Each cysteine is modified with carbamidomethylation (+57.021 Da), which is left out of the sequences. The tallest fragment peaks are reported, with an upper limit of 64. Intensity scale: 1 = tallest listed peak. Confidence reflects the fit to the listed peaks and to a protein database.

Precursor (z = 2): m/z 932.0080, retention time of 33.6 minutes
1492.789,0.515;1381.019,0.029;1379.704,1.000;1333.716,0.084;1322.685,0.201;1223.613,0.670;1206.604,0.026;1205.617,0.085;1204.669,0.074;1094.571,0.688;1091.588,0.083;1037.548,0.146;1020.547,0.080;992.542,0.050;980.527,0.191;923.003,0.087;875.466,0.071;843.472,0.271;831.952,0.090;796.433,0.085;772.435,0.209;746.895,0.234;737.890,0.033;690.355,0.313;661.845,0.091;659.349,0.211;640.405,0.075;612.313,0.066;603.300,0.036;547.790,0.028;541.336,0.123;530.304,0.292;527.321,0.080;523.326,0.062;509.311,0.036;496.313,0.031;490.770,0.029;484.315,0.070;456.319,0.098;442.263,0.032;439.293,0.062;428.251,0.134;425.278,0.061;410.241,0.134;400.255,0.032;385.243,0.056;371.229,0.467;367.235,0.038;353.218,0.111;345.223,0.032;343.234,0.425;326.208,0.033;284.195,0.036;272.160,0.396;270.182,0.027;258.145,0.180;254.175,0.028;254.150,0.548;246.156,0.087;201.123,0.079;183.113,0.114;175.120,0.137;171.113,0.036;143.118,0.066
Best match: LSAVLGVEGGHAIEGQVAR
Estimated confidence: 0.99
Chemical formula: C80H135N25O26; Precursor mass error: +0.2 ppm; Explained intensity: 91%; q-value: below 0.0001; Protein match: Peptidase, M19 (Membrane dipeptidase) family (MXAN_3273, Q1D7A1); Measured neutral mass: 1862.001 Da
Assigned peaks:
143.118 → internal-AV-CO
171.113 → internal-AV
175.120 → y1
183.113 → b2-H2O
201.123 → b2
246.156 → y2
254.150 → b3-H2O
258.145 → internal-SAV
270.182 → internal-VLG
272.160 → b3
284.195 → internal-AVL
343.234 → a4
345.223 → y3
353.218 → b4-H2O
371.229 → b4
456.319 → a5
484.315 → b5
490.770 → y9 2+
523.326 → b6-H2O
530.304 → y5
541.336 → b6
547.790 → y11 2+
603.300 → y12-H2O 2+
612.313 → y12 2+
640.405 → b7
659.349 → y6
661.845 → y13 2+
690.355 → y14 2+
737.890 → y15-H2O 2+
746.895 → y15 2+
772.435 → y7
796.433 → y16 2+
831.952 → y17 2+
843.472 → y8
875.466 → y18 2+
923.003 → precursor-H2O 2+
980.527 → y9
1020.547 → b11
1037.548 → y10
1091.588 → b12
1094.571 → y11
1204.669 → b13
1223.613 → y12
1322.685 → y13
1333.716 → b14
1379.704 → y14
1492.789 → y15

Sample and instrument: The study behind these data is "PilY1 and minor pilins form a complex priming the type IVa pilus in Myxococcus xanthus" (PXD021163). The sample was sourced from Myxococcus xanthus DK 1622. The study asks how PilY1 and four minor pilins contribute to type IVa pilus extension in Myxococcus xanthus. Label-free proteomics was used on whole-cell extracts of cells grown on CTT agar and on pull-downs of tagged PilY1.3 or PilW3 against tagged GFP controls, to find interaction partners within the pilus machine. The sample: strain: DK1622 derivative. Proteolysis: trypsin. Data were collected on Q Exactive.